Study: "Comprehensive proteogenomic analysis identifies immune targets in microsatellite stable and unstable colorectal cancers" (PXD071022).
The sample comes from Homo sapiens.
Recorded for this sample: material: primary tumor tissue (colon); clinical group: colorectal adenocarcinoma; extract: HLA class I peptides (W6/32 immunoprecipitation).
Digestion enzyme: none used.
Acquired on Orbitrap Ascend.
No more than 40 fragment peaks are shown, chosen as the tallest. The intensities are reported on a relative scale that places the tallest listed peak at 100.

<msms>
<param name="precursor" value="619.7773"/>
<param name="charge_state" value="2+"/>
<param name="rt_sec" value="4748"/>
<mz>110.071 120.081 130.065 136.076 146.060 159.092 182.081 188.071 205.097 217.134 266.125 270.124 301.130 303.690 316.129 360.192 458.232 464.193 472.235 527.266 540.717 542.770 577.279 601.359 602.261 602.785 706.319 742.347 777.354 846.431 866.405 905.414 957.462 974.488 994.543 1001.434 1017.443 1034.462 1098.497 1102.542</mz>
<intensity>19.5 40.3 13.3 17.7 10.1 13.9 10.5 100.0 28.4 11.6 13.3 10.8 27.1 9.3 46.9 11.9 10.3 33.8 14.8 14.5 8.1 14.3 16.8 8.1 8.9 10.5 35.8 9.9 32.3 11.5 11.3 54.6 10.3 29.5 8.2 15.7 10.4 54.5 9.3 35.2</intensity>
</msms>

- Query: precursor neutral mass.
  1237.540 Da, found by subtracting 1.00728 from the m/z and multiplying the difference by 2.

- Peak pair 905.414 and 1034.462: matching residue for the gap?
  The gap equals 129.048 and corresponds to glutamate (E), which has a residue mass of 129.043.

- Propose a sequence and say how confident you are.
  - YHYLEAQEW (99%)

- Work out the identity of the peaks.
  905.41 -> b7 | 1034.46 -> b8 | 316.13 -> y2-H2O | 706.32 -> b5 | 464.19 -> b3 | 777.35 -> b6 | 205.10 -> y1 | 301.13 -> b2 | 110.07 -> Imm-H | 136.08 -> Imm-Y | 577.28 -> b4 | 159.09 -> Imm-W

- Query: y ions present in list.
  y1.

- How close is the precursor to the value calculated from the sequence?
  The mass error is -0.3 ppm, as the calculated m/z is 619.7775.